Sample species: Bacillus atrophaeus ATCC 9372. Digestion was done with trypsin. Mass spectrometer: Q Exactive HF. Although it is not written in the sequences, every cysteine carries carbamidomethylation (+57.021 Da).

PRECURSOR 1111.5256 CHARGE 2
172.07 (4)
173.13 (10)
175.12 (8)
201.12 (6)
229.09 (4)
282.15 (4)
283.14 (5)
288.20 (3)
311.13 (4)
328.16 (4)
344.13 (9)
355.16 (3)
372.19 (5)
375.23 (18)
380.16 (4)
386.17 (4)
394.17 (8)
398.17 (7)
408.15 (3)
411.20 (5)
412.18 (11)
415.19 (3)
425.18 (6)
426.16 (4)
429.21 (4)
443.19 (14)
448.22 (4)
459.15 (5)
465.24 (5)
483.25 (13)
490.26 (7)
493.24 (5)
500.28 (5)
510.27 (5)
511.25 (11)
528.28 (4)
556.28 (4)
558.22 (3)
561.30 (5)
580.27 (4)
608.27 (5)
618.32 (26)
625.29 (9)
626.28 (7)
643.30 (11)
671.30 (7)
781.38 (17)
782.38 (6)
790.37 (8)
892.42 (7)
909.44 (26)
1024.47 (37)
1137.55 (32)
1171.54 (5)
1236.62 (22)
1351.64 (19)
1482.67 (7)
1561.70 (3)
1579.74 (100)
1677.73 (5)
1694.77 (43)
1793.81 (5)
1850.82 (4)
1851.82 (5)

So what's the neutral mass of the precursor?
Subtract 1.00728 from the m/z and multiply the result by 2: 2221.037 Da.

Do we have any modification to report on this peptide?
No, there is none to report.

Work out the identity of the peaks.
y1 +R at 175.12, y2 +L at 288.20, y3 +S at 375.23, y4 +D at 490.26, y5 +A at 561.30, y6 +G at 618.32, y7 +Y at 781.38, y8 +Q at 909.44, y9 +D at 1024.47, y10 +I at 1137.55, y11 +V at 1236.62, y12 +D at 1351.64, y14 +PM at 1579.74, y14 2+ at 790.37, y15 +D at 1694.77, b2 +SL at 201.12, b4 +GN at 372.19, b5 +G at 429.21, b6 +V at 528.28, b7 +D at 643.30, y8-NH3 at 892.42, y15-NH3 at 1677.73, b4-NH3 at 355.16, b5-H2O at 411.20, b5-NH3 at 412.18, b6-H2O at 510.27, b6-NH3 at 511.25, b7-H2O at 625.29, b7-NH3 at 626.28, a2 at 173.13, a6 at 500.28, internal GN at 172.07, internal GNG at 229.09, internal GNGV at 328.16, internal DPM at 344.13, internal NGVD at 386.17, internal DPMD at 459.15, internal PMDVI at 556.28, internal PMDVID at 671.30

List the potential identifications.
SLGNGVDPMDVIDQYGADSLR
Posterior probability: 0.99

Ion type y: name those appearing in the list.
y1, y2, y3, y4, y5, y6, y7, y8, y9, y10, y11, y12, y14 and y15.